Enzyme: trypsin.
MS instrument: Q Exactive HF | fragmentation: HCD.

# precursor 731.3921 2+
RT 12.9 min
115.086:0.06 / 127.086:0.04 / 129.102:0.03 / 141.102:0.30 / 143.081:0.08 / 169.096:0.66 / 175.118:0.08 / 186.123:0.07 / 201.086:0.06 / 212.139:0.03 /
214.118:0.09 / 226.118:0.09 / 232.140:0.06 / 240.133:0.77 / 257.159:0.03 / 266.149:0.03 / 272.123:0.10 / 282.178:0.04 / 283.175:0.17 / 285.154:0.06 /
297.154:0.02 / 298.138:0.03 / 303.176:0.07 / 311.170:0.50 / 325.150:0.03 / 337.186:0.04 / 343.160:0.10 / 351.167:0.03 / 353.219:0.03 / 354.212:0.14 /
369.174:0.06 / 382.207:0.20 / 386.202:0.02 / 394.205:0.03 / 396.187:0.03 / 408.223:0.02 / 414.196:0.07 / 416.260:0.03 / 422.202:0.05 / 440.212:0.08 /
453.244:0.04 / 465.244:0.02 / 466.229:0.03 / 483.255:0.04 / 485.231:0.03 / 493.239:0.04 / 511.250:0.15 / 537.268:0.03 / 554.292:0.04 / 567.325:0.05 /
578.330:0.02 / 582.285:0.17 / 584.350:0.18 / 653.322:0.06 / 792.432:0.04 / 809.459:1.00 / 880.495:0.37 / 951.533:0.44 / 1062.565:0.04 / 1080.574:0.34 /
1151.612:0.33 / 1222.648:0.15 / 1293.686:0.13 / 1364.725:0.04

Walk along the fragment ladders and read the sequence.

Precursor at m/z 731.3921 and 2+, hence neutral mass 1460.770 Da.

The y series is read from the C-terminus and starts from water plus a proton (19.018):
y1 175.118: +156.100 = R
y2 232.140: +57.022 = G
y3 303.176: +71.036 = A
y4 416.260: +113.084 = L/I
y6 584.350: +168.090 = a gap that fits A + P (order open)
y8 809.459: +225.109 = a gap that fits P + Q (order open)
y9 880.495: +71.036 = A
y10 951.533: +71.038 = A
y11 1080.574: +129.041 = E
y12 1151.612: +71.038 = A
y13 1222.648: +71.036 = A
y14 1293.686: +71.038 = A
y15 1364.725: +71.039 = A
Step from the final y ion to the whole peptide (MH+): 97.05 = P

The b ions, taken from the N-terminus, build up from a proton (1.007):
b2 169.096: +168.089 = a gap that fits A + P (order open)
b3 240.133: +71.037 = A
b4 311.170: +71.037 = A
b5 382.207: +71.037 = A
b6 511.250: +129.043 = E
b7 582.285: +71.035 = A
b8 653.322: +71.037 = A

That gives PAAAAEAA<225.109><168.090>LAGR; these steps do not settle the rest. I and L are not distinguished.

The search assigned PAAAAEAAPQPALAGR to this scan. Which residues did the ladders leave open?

- PQ: calculated 225.111, observed 225.109
- PA: calculated 168.090, observed 168.090
Calculated mass 1460.774 Da; observed 1460.770 Da.

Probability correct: 99%
Peak assignments:
115.086  int AA-CO
141.102  a2
143.081  int AA
169.096  b2
175.118  y1
201.086  int AE
212.139  a3
214.118  int AAA
226.118  int PQ
232.140  y2
240.133  b3
272.123  int AAE
282.178  int PAL
283.175  a4
285.154  int AAAA
297.154  int APQ
303.176  y3
311.170  b4
343.160  int AAAE
353.219  int PALA
354.212  a5
369.174  int EAAP
382.207  b5
394.205  int APQP
416.260  y4
483.255  a6
493.239  b6-H2O
511.250  b6
554.292  a7
567.325  y6-NH3
578.330  int PQPALA
582.285  b7
584.350  y6
653.322  b8
792.432  y8-NH3
809.459  y8
880.495  y9
951.533  y10
1062.565  y11-H2O
1080.574  y11
1151.612  y12
1222.648  y13
1293.686  y14
1364.725  y15